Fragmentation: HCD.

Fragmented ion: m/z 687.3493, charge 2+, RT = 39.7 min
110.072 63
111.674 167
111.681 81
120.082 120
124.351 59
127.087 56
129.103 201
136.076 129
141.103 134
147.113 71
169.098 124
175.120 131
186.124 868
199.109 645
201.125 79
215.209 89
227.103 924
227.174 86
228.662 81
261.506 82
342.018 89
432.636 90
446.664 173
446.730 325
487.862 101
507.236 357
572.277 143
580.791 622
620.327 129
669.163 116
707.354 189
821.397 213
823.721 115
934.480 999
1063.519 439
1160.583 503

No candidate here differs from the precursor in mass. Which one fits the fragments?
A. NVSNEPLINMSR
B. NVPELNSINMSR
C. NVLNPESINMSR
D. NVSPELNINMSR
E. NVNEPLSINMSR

Candidate B: NVPELNSINMSR. Compare the matched b and y ions: 5 for A, 9 for B, 6 for C, 5 for D and 6 for E.

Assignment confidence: secure, 99%
Peak labels: [(175.120, "y1"), (507.236, "y4"), (620.327, "y5"), (707.354, "y6"), (821.397, "y7"), (934.480, "y8"), (1063.519, "y9"), (1160.583, "y10"), (580.791, "y10^2+"), (572.277, "y10-17^2+"), (186.124, "a2"), (199.109, "int. PE-28"), (201.125, "int. SI"), (227.103, "int. PE")]